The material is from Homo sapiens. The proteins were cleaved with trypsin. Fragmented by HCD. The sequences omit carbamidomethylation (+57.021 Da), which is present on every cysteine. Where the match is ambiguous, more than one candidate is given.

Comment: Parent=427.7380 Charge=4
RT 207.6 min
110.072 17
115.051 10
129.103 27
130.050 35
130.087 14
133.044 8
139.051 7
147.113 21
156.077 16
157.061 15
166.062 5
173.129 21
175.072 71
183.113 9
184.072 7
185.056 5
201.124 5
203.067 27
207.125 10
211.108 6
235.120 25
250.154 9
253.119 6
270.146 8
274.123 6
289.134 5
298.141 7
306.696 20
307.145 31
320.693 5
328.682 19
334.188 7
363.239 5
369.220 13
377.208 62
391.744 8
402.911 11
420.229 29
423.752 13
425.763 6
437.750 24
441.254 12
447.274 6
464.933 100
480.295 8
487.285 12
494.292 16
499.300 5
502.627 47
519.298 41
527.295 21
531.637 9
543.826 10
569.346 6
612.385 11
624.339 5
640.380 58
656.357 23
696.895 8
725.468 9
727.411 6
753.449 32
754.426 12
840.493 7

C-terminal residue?
Lysine [K].

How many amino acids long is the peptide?
It has 15 residues.

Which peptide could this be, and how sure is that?
1. DSLADRALLPHVLCK - 0.99

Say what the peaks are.
imm. H at 110.07, y1-H2O at 129.10, y1-NH3 at 130.09, imm. C(cam) at 133.04, y1 at 147.11, internal SL-CO at 173.13, a2 at 175.07, internal SL-H2O at 183.11, b2-H2O at 185.06, internal SL at 201.12, b2 at 203.07, internal PH-CO at 207.13, internal PH at 235.12, internal LC at 274.12, y2-H2O at 289.13, b3-H2O at 298.14, y2 at 307.15, y5++ at 328.68, internal PHV at 334.19, y6++ at 377.21, y10+++ at 402.91, y3 at 420.23, y11+++ at 441.25, internal LPHV at 447.27, y12+++ at 464.93, y13+++ at 502.63, y4 at 519.30, y14+++ at 531.64, y5 at 656.36, y12++ at 696.90